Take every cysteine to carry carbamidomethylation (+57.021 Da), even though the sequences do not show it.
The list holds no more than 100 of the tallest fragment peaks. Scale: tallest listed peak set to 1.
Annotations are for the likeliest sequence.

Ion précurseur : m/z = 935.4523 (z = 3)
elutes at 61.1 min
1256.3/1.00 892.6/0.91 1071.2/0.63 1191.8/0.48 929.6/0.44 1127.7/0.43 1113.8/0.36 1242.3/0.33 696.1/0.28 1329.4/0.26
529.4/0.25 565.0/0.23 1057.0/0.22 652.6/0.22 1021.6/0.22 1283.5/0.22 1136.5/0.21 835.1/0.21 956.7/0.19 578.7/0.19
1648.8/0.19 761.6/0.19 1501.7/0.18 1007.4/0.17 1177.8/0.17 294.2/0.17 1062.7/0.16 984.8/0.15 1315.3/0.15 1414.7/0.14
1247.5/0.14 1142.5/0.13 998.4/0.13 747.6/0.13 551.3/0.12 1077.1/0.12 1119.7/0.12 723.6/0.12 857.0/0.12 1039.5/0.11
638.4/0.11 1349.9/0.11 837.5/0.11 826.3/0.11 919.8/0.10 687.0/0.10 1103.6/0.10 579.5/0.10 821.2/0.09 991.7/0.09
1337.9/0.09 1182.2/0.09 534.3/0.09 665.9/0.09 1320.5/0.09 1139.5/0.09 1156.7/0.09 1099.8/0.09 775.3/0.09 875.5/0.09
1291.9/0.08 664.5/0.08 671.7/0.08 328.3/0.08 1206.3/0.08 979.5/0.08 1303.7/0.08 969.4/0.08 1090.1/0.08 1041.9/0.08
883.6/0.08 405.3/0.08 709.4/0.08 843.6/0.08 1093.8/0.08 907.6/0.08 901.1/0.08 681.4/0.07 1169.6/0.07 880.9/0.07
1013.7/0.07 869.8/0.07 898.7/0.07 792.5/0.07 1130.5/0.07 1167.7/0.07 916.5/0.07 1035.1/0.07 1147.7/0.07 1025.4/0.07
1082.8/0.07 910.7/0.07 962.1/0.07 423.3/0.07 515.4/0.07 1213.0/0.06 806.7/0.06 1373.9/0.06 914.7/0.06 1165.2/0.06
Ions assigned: 294.2: y2 | 423.3: y3 | 551.3: y4 | 664.5: y5 | 792.5: y6 | 1021.6: y8 | 1136.5: y9 | 1283.5: y10 | 1414.7: y11 | 1501.7: y12 | 1648.8: y13 | 328.3: b6++ | 529.4: b11++ | 1156.7: b12 | 578.7: b12++ | 1303.7: b13 | 652.6: b13++ | 696.1: b14++ | 761.6: b15++ | 835.1: b16++ | 892.6: b17++ | 956.7: b18++ | 1071.2: b20++ | 1127.7: b21++ | 1191.8: b22++ | 1256.3: b23++ | 405.3: y3-H2O | 875.5: y7-H2O | 1039.5: b11-H2O | 687.0: b14-H2O++ | 929.6: p-H2O+++
Top candidate: RRAAAEGGSSNVFSMFDQTQIQEFK
Certainty: high
Other candidates: none
Mods: none
Elemental formula: C120H186N36O40S
Monoisotopic mass: 2803.3348 Da
Intensity explained: 51%
Bonds covered: 14 of 24
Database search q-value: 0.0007
Source protein: Myosin regulatory light chain 11 (MYL11, A0A6J0V8L8)
Residues: 8-32
Species: Pogona vitticeps
Stretches of unproven order: R1-E6, G7-N11, F24-K25

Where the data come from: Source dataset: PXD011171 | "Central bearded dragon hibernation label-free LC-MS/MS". Sample from Pogona vitticeps. Protein cleavage by trypsin. Data were collected on Orbitrap Fusion Lumos. Fragment m/z values are accurate only to about 0.5.